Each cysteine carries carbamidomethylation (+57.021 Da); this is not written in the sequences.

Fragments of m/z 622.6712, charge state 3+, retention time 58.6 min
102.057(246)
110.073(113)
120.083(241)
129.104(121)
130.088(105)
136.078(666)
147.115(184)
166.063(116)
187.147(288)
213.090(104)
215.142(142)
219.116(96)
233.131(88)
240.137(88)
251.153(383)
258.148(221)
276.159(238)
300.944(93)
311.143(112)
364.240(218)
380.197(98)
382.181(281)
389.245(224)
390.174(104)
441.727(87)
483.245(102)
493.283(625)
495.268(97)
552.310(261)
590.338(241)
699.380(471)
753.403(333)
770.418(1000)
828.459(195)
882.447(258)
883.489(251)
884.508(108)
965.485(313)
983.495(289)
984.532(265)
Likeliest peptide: IHLEPYETIAFYIEK
Estimated confidence: near certain
Mods: none | Chemical formula: C90H132N18O25 | Precursor mass error: +16.4 ppm | Share of listed intensity explained: 86% | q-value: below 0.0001 | Protein match: Alpha,alpha-phosphotrehalase (treC, A0A7Z8D0K5) | Residues: 537-551 | Precursor neutral mass: 1864.992 Da | Residues the ladder does not order: I1-H2
Ion assignments:
102.057(246) [Imm-E]
110.073(113) [Imm-H]
120.083(241) [Imm-F]
129.104(121) [y1-H2O]
130.088(105) [y1-NH3]
136.078(666) [Imm-Y]
147.115(184) [y1]
166.063(116) [?]
187.147(288) [int TI-CO]
213.090(104) [?]
215.142(142) [int TI]
219.116(96) [int AF]
233.131(88) [?]
240.137(88) [?]
251.153(383) [b2]
258.148(221) [y2-H2O]
276.159(238) [y2]
300.944(93) [?]
311.143(112) [int FY]
364.240(218) [b3]
380.197(98) [int HLE]
382.181(281) [int AFY]
389.245(224) [y3]
390.174(104) [int EPY]
441.727(87) [b7++]
483.245(102) [b8-H2O++]
493.283(625) [b4]
495.268(97) [int IAFY]
552.310(261) [y4]
590.338(241) [b5]
699.380(471) [y5]
753.403(333) [b6]
770.418(1000) [y6]
828.459(195) [?]
882.447(258) [b7]
883.489(251) [?]
884.508(108) [?]
965.485(313) [b8-H2O]
983.495(289) [b8]
984.532(265) [?]

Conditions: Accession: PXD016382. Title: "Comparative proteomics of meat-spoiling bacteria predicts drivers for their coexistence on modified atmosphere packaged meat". Experimental condition: material: bacterial cells; medium: meat simulation medium; time: exponential growth phase. Digestion of the proteins employed trypsin. The peptide ions were fragmented by HCD; the mass spectrometer was Q Exactive HF-X.